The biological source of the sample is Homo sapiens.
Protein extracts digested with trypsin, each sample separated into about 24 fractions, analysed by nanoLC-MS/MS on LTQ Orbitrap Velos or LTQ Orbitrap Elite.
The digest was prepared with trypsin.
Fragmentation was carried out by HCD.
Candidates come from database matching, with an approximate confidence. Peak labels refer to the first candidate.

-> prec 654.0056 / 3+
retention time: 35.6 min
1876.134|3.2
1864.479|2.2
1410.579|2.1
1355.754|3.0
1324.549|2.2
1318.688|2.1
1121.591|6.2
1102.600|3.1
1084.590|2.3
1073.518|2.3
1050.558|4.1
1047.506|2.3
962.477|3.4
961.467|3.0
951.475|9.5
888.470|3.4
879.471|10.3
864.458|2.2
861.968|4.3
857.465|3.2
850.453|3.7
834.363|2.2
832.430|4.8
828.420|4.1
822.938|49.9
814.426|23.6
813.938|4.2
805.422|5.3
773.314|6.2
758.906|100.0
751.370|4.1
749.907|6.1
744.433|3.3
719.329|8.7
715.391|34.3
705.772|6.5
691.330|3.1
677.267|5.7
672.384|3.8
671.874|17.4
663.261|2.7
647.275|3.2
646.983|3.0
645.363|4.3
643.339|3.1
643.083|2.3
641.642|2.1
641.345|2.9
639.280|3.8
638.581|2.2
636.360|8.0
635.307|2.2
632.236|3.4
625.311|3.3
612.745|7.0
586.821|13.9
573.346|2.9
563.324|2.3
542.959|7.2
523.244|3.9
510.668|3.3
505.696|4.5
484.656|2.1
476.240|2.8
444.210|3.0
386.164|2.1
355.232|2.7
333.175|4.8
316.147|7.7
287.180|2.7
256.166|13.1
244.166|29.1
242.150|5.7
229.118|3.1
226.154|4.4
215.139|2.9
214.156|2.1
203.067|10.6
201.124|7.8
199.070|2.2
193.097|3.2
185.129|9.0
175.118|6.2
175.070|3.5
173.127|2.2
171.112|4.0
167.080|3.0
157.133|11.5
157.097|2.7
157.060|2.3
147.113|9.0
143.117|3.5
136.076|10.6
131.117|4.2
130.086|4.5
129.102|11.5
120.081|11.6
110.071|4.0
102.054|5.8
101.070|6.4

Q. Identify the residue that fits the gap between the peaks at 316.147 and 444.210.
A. Difference 128.063, in line with glutamine (Q) (residue mass 128.059).

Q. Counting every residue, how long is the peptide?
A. 18 residues long.

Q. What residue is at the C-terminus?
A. R, arginine.

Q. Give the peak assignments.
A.
- 101.07: imm Q
- 102.05: imm E
- 143.12: internal AV-28
- 171.11: internal AV
- 175.07: a2
- 175.12: y1
- 201.12: internal DL-28
- 203.07: b2
- 214.16: internal LQ-28
- 229.12: internal DL
- 242.15: internal LQ
- 287.18: y4^2+
- 316.15: b3
- 444.21: b4
- 573.35: y4
- 586.82: y10^2+
- 636.36: y11^2+
- 671.87: y12^2+
- 715.39: y13^2+
- 749.91: y14-18^2+
- 758.91: y14^2+
- 813.94: y15-18^2+
- 814.43: y15-17^2+
- 822.94: y15^2+
- 879.47: y16^2+
- 1084.59: y9-17

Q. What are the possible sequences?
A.
- SDLQSSAVAQVVSDRLER (prob. 99%)

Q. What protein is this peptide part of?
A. Protein sidekick-1 (SDK1, Q7Z5N4), residues 1218 to 1235.

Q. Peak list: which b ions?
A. b2, b3 and b4.